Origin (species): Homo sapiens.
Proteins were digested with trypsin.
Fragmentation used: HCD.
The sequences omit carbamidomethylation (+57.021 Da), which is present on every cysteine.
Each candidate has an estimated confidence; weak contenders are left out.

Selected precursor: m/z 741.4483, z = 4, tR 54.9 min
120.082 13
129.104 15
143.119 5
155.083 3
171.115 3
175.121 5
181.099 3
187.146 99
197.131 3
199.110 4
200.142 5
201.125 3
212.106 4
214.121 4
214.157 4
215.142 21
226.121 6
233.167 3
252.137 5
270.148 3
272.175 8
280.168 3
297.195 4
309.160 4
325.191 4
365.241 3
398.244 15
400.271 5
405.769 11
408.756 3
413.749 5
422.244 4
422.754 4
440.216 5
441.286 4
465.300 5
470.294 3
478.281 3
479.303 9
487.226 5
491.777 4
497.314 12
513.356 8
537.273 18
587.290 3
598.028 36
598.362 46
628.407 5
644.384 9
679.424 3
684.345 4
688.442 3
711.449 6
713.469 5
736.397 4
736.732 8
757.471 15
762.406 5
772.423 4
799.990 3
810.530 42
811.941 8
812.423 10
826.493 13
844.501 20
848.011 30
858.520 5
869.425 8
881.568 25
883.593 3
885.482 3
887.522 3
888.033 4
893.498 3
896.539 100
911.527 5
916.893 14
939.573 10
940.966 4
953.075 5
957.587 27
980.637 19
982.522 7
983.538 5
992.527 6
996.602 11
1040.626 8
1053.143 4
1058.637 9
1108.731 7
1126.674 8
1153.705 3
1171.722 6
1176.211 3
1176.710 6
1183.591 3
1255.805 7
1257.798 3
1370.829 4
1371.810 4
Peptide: TLPTAKVFISLPPNLDFKVAPSILKPR 99%
PTMs: none
Precursor mass error: +7.5 ppm
Cleavages seen: 19 of 26
Protein: Tubulin monoglycylase TTLL3 (TTLL3, Q9Y4R7)
Location: 614-640
Measured neutral mass: 2961.764 Da
Residues whose order the peaks leave open: T1-L2, P3-K6, P13-L15, S22-I23
Identified fragments: 120.082 (imm(F)); 143.119 (internal-VA-CO); 171.115 (internal-VA); 175.121 (y1); 181.099 (internal-PT-H2O); 187.146 (a2); 197.131 (b2-H2O); 199.110 (internal-PT); 200.142 (internal-AK); 201.125 (internal-IS); 212.106 (internal-PN); 215.142 (b2); 252.137 (internal-PTA-H2O); 270.148 (internal-PTA); 272.175 (y2); 309.160 (internal-PPN); 325.191 (internal-PNL); 398.244 (internal-PTAK); 400.271 (y3); 405.769 (y7++); 422.244 (internal-LPPN); 440.216 (internal-PNLD); 441.286 (y8++); 497.314 (internal-PTAKV); 513.356 (y4); 537.273 (internal-PPNLD); 587.290 (internal-PNLDF); 598.028 (y16+++); 598.362 (y16+++ isotope); 628.407 (y11++); 644.384 (internal-PTAKVF); 684.345 (internal-PPNLDF); 711.449 (b7); 713.469 (y6); 810.530 (y7); 848.011 (y15++); 858.520 (b8); 881.568 (y8); 888.033 (y16-NH3++); 896.539 (y16++); 916.893 (y25+++); 953.075 (y17++); 980.637 (y9); 996.602 (y18++); 1040.626 (b10-H2O); 1053.143 (y19++); 1058.637 (b10); 1108.731 (y10); 1126.674 (y20++); 1153.705 (b11-H2O); 1171.722 (b11); 1176.211 (y21++); 1176.710 (y21++ isotope); 1255.805 (y11); 1370.829 (y12)